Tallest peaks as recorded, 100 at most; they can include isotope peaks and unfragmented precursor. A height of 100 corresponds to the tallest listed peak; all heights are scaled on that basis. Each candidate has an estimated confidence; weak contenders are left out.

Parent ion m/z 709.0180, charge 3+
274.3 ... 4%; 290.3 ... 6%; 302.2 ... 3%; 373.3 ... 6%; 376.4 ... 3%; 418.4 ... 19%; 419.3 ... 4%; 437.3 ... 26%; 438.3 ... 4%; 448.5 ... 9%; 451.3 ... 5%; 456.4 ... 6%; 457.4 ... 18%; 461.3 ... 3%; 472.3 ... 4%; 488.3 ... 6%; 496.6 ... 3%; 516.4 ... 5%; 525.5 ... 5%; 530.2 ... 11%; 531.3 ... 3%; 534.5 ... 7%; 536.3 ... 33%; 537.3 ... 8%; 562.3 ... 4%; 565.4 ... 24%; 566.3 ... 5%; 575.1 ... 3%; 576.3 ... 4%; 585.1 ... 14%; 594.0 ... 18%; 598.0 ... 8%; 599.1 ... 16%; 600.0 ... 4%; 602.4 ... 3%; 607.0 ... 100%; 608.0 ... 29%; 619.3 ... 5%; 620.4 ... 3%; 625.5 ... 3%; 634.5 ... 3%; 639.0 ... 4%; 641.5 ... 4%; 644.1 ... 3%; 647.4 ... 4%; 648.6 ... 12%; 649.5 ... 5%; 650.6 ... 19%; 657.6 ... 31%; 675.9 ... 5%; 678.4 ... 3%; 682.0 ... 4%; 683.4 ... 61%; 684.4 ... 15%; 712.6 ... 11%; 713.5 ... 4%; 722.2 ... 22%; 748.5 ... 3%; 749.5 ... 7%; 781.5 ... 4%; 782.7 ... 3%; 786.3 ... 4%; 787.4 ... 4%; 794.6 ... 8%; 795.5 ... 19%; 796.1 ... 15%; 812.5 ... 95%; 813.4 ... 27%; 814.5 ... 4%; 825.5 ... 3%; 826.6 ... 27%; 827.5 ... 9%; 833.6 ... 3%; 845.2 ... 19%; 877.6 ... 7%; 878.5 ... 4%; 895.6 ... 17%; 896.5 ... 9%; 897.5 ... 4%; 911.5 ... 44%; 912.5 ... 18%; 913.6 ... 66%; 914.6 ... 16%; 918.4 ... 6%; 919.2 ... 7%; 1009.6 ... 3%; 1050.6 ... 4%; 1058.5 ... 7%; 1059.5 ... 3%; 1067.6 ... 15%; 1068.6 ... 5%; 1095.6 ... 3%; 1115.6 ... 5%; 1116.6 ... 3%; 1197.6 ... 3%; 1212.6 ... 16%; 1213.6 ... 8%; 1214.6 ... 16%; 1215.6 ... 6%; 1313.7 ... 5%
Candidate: [iTRAQ8plex]-LM[Oxidation]FNSPGFVEFVM[Oxidation]DR, probability 0.99
PTMs: an iTRAQ 8-plex tag on the N-terminus, oxidation on M2 and oxidation on M13
Calculated mass: 2124.0327 Da
Mass error: -0.2 ppm
Bond coverage: 13 of 14
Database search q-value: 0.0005
Residues the ladder does not order: D14-R15
Ions assigned:
290.3  y2+
418.4  b1+
437.3  y3+
438.3  y3+ isotope
456.4  y7++
457.4  b5++
530.2  y8++
536.3  y4+
537.3  y4+ isotope
565.4  b2+
566.3  b2+ isotope
599.1  b8-H2O++
607.0  y10++
648.6  b9-H2O++
650.6  y11++
657.6  b9++
683.4  y5+
684.4  y5+ isotope
712.6  b3+
713.5  b3+ isotope
722.2  b10++
795.5  b11++ or y6-NH3+
812.5  y6+
813.4  y6+ isotope
826.6  b4+
827.5  b4+ isotope
845.2  b12++
895.6  b5-H2O+
911.5  y7+
912.5  y7+ isotope
913.6  b5+
914.6  b5+ isotope
1058.5  y8+
1059.5  y8+ isotope
1067.6  b7+
1068.6  b7+ isotope
1115.6  y9+
1116.6  y9+ isotope
1212.6  y10+
1213.6  y10+ isotope
1214.6  b8+
1215.6  b8+ isotope
1313.7  b9+

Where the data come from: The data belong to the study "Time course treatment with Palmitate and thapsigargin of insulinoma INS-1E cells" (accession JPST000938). Sample species: Rattus rattus. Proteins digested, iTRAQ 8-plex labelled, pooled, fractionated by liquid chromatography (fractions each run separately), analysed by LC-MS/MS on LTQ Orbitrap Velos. Sample conditions: material: INS-1E insulinoma cells; strain: INS-1E. Protease: trypsin. Spectra from LTQ Orbitrap Velos, fragmentation method CID. MS2 resolution: low (0.5 m/z tolerance).